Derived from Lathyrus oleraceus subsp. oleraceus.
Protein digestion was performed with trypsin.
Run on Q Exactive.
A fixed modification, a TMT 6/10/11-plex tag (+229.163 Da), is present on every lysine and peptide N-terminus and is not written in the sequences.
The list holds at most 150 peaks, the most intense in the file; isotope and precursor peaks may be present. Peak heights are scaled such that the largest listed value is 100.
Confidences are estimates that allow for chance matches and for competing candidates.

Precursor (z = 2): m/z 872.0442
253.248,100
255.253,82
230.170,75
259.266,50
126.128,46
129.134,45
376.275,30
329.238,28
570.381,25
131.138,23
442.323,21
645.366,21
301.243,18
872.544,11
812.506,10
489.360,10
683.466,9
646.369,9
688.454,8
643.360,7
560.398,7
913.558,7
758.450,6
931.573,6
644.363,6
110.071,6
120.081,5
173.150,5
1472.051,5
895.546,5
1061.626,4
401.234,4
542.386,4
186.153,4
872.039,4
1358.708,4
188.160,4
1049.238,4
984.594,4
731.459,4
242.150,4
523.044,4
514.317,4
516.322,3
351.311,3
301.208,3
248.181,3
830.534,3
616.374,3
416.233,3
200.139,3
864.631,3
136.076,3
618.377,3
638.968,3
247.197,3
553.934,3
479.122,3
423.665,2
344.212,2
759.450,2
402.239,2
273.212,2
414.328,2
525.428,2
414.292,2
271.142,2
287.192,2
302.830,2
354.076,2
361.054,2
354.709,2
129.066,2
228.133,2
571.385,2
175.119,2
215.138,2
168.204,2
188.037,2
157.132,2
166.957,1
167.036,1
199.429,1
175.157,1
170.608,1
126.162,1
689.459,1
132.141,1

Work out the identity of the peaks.
ion	m/z
tag ion	230.170
reporter	126.128
reporter	129.134
y1	376.275
b1	329.238
b3	570.381
reporter	131.138
b2	442.323
a1	301.243
b5	812.506
y2	489.360
b4	683.466
y5	688.454
y3	560.398
b6	913.558
y8	931.573
b6-H2O	895.546
a3	542.386
p 2+	872.039
b7	984.594
y7	830.534
a2	414.328
internal-AAGA	271.142
b3 iso1	571.385
y5 iso1	689.459
reporter iso1	132.141

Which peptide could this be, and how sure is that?
VLQLETAAGAAIK (secure)

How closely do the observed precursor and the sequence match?
Expected m/z 872.0427; deviation +1.8 ppm.

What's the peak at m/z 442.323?
m/z 442.323: b2, the first 2 residues (VL), charge 1+.